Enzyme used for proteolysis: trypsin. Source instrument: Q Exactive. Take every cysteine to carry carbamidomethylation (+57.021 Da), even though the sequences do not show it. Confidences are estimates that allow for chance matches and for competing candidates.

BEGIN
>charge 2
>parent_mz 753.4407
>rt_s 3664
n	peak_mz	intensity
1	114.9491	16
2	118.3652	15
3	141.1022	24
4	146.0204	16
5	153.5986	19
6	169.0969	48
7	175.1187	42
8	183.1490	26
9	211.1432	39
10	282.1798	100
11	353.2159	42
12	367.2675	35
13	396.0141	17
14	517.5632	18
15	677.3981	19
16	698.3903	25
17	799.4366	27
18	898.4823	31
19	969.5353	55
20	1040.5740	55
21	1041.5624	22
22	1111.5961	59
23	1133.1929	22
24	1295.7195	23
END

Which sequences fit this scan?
{"IPALAAAVTNQPAIR": 0.99}

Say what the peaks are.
{"141.10": "int PA-CO", "169.10": "int PA", "175.12": "y1", "183.15": "a2", "211.14": "b2", "282.18": "b3", "353.22": "int PALA", "698.39": "y6", "799.44": "y7", "969.54": "y9", "1040.57": "y10", "1111.60": "y11", "1295.72": "y13"}

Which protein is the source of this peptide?
Daunorubicin/doxorubicin resistance ATP-binding protein DrrA (drrA, A0A0K2G7I3), residues 243 to 257.